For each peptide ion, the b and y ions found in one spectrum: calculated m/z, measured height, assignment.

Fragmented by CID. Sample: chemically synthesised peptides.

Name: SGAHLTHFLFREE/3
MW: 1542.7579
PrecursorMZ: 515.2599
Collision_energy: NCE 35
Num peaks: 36
145.061 1 b2
148.060 1 y1
177.082 1 b4^2
216.098 2 b3
217.106 2 y3^2
277.103 2 y2
284.148 2 b6^2
290.640 1 y4^2
347.182 3 y5^2
352.677 60 b7^2
353.157 60 b4
420.716 17 y6^2
426.212 74 b8^2
433.204 10 y3
466.241 22 b5
489.246 17 y7^2
539.769 11 y8^2
556.288 4 b10^2
567.289 8 b6
580.273 100 y4
596.311 29 y9^2
634.338 5 b11^2
664.841 43 y10^2
693.357 95 y5
698.860 15 b12^2
700.359 15 y11^2
704.347 43 b7
728.870 9 y12^2
840.425 41 y6
851.416 5 b8
964.500 1 b9
977.484 2 y7
1078.532 2 y8
1111.568 1 b10
1191.616 1 y9
1328.675 1 y10

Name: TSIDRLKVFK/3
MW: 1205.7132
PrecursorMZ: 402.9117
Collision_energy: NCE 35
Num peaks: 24
147.113 1 y1
189.087 12 b2
197.128 1 y3^2
261.176 1 y4^2
287.153 1 b5^2
294.181 1 y2
302.171 1 b3
317.718 1 y5^2
343.695 1 b6^2
393.250 5 y3
395.769 10 y6^2
407.743 1 b7^2
417.198 2 b4
453.282 9 y7^2
457.277 1 b8^2
509.824 100 y8^2
521.345 1 y4
530.811 5 b9^2
553.340 31 y9^2
573.299 1 b5
634.429 1 y5
686.383 1 b6
814.478 1 b7
913.547 1 b8

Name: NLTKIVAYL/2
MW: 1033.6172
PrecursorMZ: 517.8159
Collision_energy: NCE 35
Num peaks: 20
228.134 29 b2
229.142 3 b4^2
295.165 29 y2
329.182 6 b3
335.218 1 b6^2
366.202 20 y3
370.737 3 b7^2
404.252 4 y7^2
452.269 100 b8^2
457.277 4 b4
460.794 6 y8^2
465.271 8 y4
570.361 7 b5
578.355 4 y5
669.429 36 b6
706.450 12 y6
740.466 45 b7
807.497 93 y7
903.530 60 b8
920.582 1 y8

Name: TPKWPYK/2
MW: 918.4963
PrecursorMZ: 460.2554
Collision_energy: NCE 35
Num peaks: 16
147.113 12 y1
199.108 13 b2
257.145 1 b4^2
297.158 1 y4^2
305.671 1 b5^2
310.176 9 y2
327.203 8 b3
361.205 100 y5^2
407.229 31 y3
409.732 86 y6^2
513.282 16 b4
593.308 48 y4
610.335 4 b5
721.403 38 y5
773.398 51 b6
818.456 5 y6

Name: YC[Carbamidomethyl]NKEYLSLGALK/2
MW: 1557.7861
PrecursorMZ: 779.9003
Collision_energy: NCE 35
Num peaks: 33
260.197 7 y2
324.101 21 b2
331.234 4 y3
351.231 1 y7^2
388.255 19 y4
438.144 6 b3
486.218 1 b7^2
497.284 1 y9^2
501.340 13 y5
529.734 1 b8^2
561.332 5 y10^2
566.239 11 b4
586.276 2 b9^2
588.372 47 y6
614.787 4 b10^2
618.353 19 y11^2
650.306 9 b11^2
695.282 34 b5
698.369 25 y12^2
701.456 36 y7
706.848 3 b12^2
858.345 14 b6
864.519 80 y8
971.429 27 b7
993.562 100 y9
1058.461 7 b8
1121.656 27 y10
1171.545 11 b9
1228.567 5 b10
1235.699 42 y11
1299.604 17 b11
1395.730 3 y12
1412.688 13 b12

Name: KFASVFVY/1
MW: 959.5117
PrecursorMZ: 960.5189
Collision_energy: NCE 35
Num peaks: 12
276.171 1 b2
281.150 1 y2
347.208 2 b3
428.218 1 y3
434.240 1 b4
527.286 1 y4
533.308 17 b5
614.318 1 y5
680.377 22 b6
685.356 1 y6
779.445 100 b7
832.424 2 y7

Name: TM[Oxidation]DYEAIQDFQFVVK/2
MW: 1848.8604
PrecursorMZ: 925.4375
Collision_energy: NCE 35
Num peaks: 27
345.250 3 y3
364.117 8 b3
441.740 1 y7^2
492.318 16 y4
527.181 10 b4
562.311 1 y9^2
620.377 14 y5
656.223 17 b5
662.351 1 y11^2
727.260 18 b6
767.445 18 y6
840.344 51 b7
874.914 1 y14^2
882.472 48 y7
968.403 12 b8
1010.531 100 y8
1083.430 10 b9
1123.615 52 y9
1194.652 53 y10
1230.498 8 b10
1323.694 30 y11
1358.557 15 b11
1486.758 9 y12
1505.625 10 b12
1601.785 19 y13
1604.694 14 b13
1703.762 15 b14

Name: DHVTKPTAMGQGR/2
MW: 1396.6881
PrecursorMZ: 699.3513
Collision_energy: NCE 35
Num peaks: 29
232.140 1 y2
253.093 17 b2
310.153 1 y6^2
352.162 27 b3
360.199 1 y3
360.677 1 y7^2
390.206 1 b7^2
409.203 2 y8^2
417.220 3 y4
453.209 12 b4
473.250 1 y9^2
523.774 1 y10^2
548.261 4 y5
573.308 6 y11^2
581.304 10 b5
583.785 1 b11^2
619.298 1 y6
641.838 68 y12^2
678.357 1 b6
720.346 1 y7
779.405 1 b7
817.398 100 y8
850.442 1 b8
945.493 18 y9
981.482 1 b9
1038.504 1 b10
1046.541 33 y10
1145.609 11 y11
1166.562 1 b11

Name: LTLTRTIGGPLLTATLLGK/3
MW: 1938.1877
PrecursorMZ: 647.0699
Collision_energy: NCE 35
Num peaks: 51
204.134 4 y2
215.139 7 b2
266.179 1 y5^2
301.697 1 y6^2
317.218 7 y3
328.223 1 b3
343.713 2 b6^2
352.221 1 y7^2
400.255 6 b7^2
408.763 3 y8^2
429.271 2 b4
430.302 7 y4
457.277 3 b9^2
465.305 1 y9^2
505.803 17 b10^2
513.832 28 y10^2
531.350 22 y5
542.342 14 y11^2
562.345 32 b11^2
570.853 7 y12^2
585.372 7 b5
602.387 33 y6
618.887 30 b12^2
627.395 3 y13^2
669.411 16 b13^2
677.919 2 y14^2
686.420 8 b6
703.435 96 y7
704.930 34 b14^2
755.969 10 y15^2
799.504 19 b7
806.493 26 y16^2
811.996 9 b16^2
816.519 41 y8
856.525 23 b8
863.035 100 y17^2
868.538 14 b17^2
897.048 3 b18^2
913.547 37 b9
913.559 37 y18^2
929.603 5 y9
1010.599 3 b10
1026.656 5 y10
1083.677 3 y11
1123.683 9 b11
1140.699 10 y12
1236.767 1 b12
1253.783 1 y13
1337.815 1 b13
1408.852 1 b14
1725.063 1 y17

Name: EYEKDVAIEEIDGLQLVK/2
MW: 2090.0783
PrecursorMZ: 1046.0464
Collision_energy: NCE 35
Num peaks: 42
359.265 3 y3
422.156 4 b3
487.324 10 y4
539.259 3 b9^2
550.251 5 b4
572.316 5 y10^2
600.408 6 y5
657.429 74 y6
660.322 1 b11^2
664.377 3 y12^2
665.278 11 b5
717.835 2 b12^2
746.346 26 b13^2
764.346 26 b6
771.425 8 y14^2
772.456 29 y7
835.383 28 b7
835.472 28 y15^2
866.917 5 b15^2
885.540 29 y8
899.993 34 y16^2
948.467 40 b8
972.994 9 b17^2
981.525 29 y17^2
1014.583 100 y9
1077.510 15 b9
1143.626 93 y10
1206.552 14 b10
1256.710 56 y11
1319.637 11 b11
1327.747 83 y12
1426.815 22 y13
1434.663 28 b12
1491.685 1 b13
1541.842 32 y14
1604.769 8 b14
1669.937 2 y15
1732.828 6 b15
1798.980 1 y16
1845.912 4 b16
1944.980 5 b17
1962.043 1 y17

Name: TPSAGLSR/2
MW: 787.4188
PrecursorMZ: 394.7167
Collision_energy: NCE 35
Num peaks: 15
175.119 1 y1
199.108 32 b2
252.150 1 y5^2
262.151 5 y2
295.666 8 y6^2
344.193 100 y7^2
357.177 7 b4
375.235 5 y3
414.198 1 b5
432.257 47 y4
503.294 18 y5
527.282 1 b6
590.326 74 y6
614.314 1 b7
687.378 4 y7

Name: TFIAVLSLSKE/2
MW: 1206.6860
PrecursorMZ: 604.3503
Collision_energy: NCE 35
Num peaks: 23
249.123 45 b2
276.155 50 y2
282.155 1 y5^2
362.207 26 b3
363.187 42 y3
388.232 2 y7^2
423.750 1 y8^2
433.245 28 b4
476.271 33 y4
480.292 15 y9^2
530.824 38 b10^2
532.313 69 b5
563.304 100 y5
645.397 74 b6
676.388 79 y6
732.429 24 b7
775.456 44 y7
845.513 25 b8
846.493 92 y8
932.545 75 b9
959.577 82 y9
1060.640 63 b10
1106.646 1 y10

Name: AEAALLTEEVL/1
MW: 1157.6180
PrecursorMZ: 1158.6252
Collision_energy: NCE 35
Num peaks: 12
360.213 1 y3
456.245 1 b5
569.329 6 b6
590.303 1 y5
670.377 4 b7
703.387 1 y6
799.420 10 b8
816.471 1 y7
887.508 1 y8
928.462 34 b9
958.546 1 y9
1027.531 100 b10

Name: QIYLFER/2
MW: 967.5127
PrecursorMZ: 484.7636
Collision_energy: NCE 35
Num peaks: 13
175.119 5 y1
242.150 8 b2
282.661 1 y4^2
304.162 46 y2
364.192 25 y5^2
405.213 3 b3
451.230 100 y3
518.297 2 b4
564.314 23 y4
665.366 1 b5
727.377 33 y5
794.408 1 b6
840.461 1 y6